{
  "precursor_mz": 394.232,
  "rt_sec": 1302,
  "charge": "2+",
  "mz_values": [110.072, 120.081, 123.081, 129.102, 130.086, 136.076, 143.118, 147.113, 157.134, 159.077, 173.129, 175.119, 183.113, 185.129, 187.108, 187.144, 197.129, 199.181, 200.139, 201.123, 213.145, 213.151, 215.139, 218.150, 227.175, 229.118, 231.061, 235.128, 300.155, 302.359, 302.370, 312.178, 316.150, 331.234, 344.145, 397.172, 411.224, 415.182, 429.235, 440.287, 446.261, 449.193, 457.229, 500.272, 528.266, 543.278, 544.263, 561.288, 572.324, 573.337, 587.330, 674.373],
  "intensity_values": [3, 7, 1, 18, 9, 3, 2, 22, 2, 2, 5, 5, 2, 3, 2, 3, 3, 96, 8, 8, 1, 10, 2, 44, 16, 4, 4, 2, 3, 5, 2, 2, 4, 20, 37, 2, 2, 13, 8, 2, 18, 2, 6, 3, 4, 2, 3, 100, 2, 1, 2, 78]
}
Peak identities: y5 at 561.288, a2 at 199.181, y6 at 674.373, y2 at 218.150, internal LDD at 344.145, y1 at 147.113, y3 at 331.234, y4 at 446.261, y1-H2O at 129.102, b2 at 227.175, internal DDIA at 415.182, y1-NH3 at 130.086, y4-NH3 at 429.235, y2-H2O at 200.139, y2-NH3 at 201.123, b4 at 457.229, internal LD at 229.118, internal DD at 231.061, internal IA at 185.129, internal DIA at 300.155, y5-NH3 at 544.263, y5-H2O at 543.278, internal IA-CO at 157.134
Sequence: LLDDIAK
Est. probability: 99%
Close rivals: n/a
PTMs: none
Theoretical neutral mass: 786.4487 Da
Backbone bonds with an ion: 6 of 6
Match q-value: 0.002
Neutral mass: 786.449 Da

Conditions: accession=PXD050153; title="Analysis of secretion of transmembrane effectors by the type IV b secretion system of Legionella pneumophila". This sample is of Legionella pneumophila origin. The enzyme used for digestion was trypsin. Fragmentation by HCD; spectra measured on Q Exactive.